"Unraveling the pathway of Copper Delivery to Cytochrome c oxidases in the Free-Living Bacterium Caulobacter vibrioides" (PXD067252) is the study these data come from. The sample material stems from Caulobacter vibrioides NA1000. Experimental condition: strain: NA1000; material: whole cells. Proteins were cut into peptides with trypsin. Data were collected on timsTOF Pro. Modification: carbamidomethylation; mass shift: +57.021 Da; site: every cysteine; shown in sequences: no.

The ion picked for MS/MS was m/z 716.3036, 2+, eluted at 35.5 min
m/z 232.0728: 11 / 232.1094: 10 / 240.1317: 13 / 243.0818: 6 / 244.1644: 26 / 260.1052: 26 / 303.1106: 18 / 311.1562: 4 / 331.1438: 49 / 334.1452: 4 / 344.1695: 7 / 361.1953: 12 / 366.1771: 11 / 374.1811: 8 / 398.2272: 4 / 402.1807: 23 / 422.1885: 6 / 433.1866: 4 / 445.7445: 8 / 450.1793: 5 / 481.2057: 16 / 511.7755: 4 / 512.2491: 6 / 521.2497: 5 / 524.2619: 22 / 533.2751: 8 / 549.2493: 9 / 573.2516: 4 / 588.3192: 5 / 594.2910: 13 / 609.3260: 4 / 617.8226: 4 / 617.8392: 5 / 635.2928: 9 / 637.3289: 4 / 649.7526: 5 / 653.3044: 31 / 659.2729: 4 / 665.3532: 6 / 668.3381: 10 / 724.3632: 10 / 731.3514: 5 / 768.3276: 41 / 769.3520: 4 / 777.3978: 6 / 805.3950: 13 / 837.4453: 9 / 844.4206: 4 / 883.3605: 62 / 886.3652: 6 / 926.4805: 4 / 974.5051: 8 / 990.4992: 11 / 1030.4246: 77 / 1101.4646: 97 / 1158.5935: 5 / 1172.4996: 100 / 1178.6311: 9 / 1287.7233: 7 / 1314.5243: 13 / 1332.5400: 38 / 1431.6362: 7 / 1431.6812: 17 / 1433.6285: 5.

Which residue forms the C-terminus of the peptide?
Arginine, R.

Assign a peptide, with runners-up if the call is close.
VCAAFDDEYWR
P(correct): 0.99

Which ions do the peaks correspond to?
{"232.0728": "int. CA", "232.1094": "a2", "260.1052": "b2", "303.1106": "int. CAA", "331.1438": "b3", "344.1695": "y2-NH3", "361.1953": "y2", "402.1807": "b4", "450.1793": "int. CAAF", "524.2619": "y3", "549.2493": "b5", "635.2928": "y4-H2O", "653.3044": "y4", "768.3276": "y5", "883.3605": "y6", "1030.4246": "y7", "1101.4646": "y8", "1172.4996": "y9", "1314.5243": "y10-H2O", "1332.5400": "y10"}

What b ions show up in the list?
b2, b3, b4 and b5.